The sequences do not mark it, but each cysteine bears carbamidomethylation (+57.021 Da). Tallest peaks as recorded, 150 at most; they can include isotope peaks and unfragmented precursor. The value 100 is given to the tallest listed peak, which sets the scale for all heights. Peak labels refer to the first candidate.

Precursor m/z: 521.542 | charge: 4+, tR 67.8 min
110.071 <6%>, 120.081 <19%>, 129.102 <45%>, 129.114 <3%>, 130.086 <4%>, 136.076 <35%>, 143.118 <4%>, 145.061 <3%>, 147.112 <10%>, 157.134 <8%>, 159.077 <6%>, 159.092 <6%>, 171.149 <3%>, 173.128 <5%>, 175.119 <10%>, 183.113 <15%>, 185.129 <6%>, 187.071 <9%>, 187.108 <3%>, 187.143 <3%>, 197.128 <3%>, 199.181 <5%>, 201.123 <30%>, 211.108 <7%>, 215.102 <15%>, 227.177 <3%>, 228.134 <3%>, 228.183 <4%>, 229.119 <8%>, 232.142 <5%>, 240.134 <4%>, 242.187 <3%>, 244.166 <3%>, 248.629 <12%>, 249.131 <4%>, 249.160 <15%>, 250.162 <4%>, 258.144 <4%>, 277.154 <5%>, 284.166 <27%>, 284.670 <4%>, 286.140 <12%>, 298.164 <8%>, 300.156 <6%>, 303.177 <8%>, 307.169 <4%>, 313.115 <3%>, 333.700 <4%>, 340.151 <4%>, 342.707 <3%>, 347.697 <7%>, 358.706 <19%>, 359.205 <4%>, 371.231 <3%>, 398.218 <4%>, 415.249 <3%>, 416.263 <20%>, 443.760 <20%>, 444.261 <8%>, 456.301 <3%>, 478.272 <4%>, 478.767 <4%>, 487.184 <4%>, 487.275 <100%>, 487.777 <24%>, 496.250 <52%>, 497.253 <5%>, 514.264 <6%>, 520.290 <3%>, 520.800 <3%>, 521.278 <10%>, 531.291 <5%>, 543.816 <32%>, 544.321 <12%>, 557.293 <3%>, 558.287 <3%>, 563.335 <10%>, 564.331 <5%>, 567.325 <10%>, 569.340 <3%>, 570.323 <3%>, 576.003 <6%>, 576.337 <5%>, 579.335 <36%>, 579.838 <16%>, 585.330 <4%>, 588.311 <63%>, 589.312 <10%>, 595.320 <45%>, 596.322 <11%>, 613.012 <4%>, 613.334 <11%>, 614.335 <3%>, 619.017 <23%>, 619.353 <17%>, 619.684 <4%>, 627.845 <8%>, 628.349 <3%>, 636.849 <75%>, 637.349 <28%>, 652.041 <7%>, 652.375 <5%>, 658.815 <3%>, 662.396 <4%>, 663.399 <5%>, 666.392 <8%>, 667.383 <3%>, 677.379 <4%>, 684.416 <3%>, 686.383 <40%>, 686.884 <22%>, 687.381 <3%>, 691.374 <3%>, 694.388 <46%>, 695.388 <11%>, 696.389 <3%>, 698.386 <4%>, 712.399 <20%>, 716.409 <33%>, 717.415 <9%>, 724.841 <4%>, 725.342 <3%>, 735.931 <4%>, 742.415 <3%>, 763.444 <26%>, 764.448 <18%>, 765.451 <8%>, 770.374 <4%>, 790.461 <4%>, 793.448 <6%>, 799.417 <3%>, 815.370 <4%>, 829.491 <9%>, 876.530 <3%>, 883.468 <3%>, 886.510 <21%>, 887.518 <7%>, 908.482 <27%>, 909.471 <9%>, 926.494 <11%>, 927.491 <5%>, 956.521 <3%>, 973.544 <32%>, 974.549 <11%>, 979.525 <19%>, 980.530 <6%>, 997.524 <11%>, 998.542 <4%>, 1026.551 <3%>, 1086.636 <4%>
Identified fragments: y1+ +R 175.119, y2+ +G 232.142, y3+ +A 303.177, y4+ +L 416.263, y5+ +D 531.291, y6+ +G 588.311, y7+ +K 716.409, y7++ 358.706, y8+ +L 829.491, y8++ 415.249, y9+ +G 886.510, y9++ 443.760, y10+ +S 973.544, y10++ 487.275, y11+ +L 1086.636, y11++ 543.816, y12++ +A 579.335, y13++ +D 636.849, y14++ +V 686.383, y17+++ +RVV 576.003, y18+++ +E 619.017, y19+++ +V 652.041, b2+ +EV 229.119, b4+ +ER 514.264, b5+ +V 613.334, b5++ 307.169, b6+ +V 712.399, b8+ +VD 926.494, b9+ +A 997.524, b12++ +LSG 627.845, y10-NH3+ 956.521, y10-H2O++ 478.272, y10-NH3++ 478.767, y14-H2O++ 677.379, b2-H2O+ 211.108, b3-H2O+ 340.151, b4-H2O+ 496.250, b4-H2O++ 248.629, b5-H2O+ 595.320, b5-H2O++ 298.164, b6-H2O+ 694.388, b6-H2O++ 347.697, b7-H2O+ 793.448, b8-H2O+ 908.482, b8-NH3+ 909.471, b9-H2O+ 979.525, a2+ 201.123, int. SG 145.061, int. AL-CO 157.134, int. DA-CO 159.077, int. AL 185.129, int. DA 187.071, int. VD-CO 187.108, int. VD 215.102, int. LSG-H2O 240.134, int. LK 242.187, int. LSG 258.144, int. VDA 286.140, int. DAL 300.156, int. LSGL 371.231, R immonium 129.114, b4-H2O++ isotope 249.131, y7++ isotope 359.205, y9++ isotope 444.261, y10++ isotope 487.777, b4-H2O+ isotope 497.253, y11++ isotope 544.321, y17+++ isotope 576.337, y12++ isotope 579.838, y6+ isotope 589.312, b5-H2O+ isotope 596.322, b5+ isotope 614.335, y18+++ isotope 619.353, y18+++ 2nd isotope 619.684, b12++ isotope 628.349, y13++ isotope 637.349, y19+++ isotope 652.375, y14++ isotope 686.884, y14++ 2nd isotope 687.381, b6-H2O+ isotope 695.388, b6-H2O+ 2nd isotope 696.389, y7+ isotope 717.415, y9+ isotope 887.518, b8+ isotope 927.491, y10+ isotope 974.549, b9-H2O+ isotope 980.530
Peptide call: EVERVVVDALSGLKGDLAGR
Assignment confidence: 99%
Alternative assignments: none
Molecular formula: C89H155N27O30
Intensity explained: 74%
Bonds covered: 19 of 19
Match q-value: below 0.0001
Neutral mass: 2082.139 Da

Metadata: The study's record names Homo sapiens and Mus musculus. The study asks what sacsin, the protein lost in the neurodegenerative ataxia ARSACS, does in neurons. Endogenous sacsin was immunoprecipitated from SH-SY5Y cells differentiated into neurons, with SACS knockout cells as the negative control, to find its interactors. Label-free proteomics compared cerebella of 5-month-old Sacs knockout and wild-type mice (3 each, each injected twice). Experimental condition: strain: C57BL/6; material: cerebellum; genotype: wild type; extract: whole tissue lysate (8 M urea); method: Orbitrap Exploris 480. Peptides were generated by digestion with trypsin. Fragmented by HCD.